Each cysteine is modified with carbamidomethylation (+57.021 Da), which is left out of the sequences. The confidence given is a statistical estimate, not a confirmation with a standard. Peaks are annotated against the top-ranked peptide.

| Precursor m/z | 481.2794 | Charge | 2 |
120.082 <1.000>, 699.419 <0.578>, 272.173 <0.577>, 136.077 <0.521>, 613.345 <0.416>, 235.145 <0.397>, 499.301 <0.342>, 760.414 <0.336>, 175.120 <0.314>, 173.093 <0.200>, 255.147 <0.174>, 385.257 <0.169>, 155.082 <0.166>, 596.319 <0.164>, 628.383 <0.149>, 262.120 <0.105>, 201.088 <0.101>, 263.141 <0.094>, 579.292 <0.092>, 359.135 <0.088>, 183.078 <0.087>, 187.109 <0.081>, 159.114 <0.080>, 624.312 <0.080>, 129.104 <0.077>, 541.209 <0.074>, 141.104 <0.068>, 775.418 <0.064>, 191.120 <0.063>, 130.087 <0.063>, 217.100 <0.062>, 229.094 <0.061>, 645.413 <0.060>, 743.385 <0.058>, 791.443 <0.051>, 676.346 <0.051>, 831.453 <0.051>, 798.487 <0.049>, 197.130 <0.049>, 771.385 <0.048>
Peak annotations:
y1	175.120
y6	628.383
y7	699.419
y8	798.487
b2	263.141
a2	235.145
imm. Y	136.077
Candidate: YVASGPLVR
Confidence in the match: 99%
Modifications: none | Theoretical neutral mass: 960.5393 Da | Intensity explained: 29% | Bond coverage: 4 of 8 | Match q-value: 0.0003 | Precursor neutral mass: 960.544 Da | Residues whose order the peaks leave open: S4-V8

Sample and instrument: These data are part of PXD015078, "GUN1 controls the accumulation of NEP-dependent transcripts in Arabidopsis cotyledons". Species: Arabidopsis thaliana. The sample: strain: Col-0; genotype: wild type; material: seedlings (cotyledons); treatment: lincomycin; time: 6 days after sowing; extract: soluble protein fraction. Peptides were generated by digestion with trypsin. Acquisition was done on Q Exactive.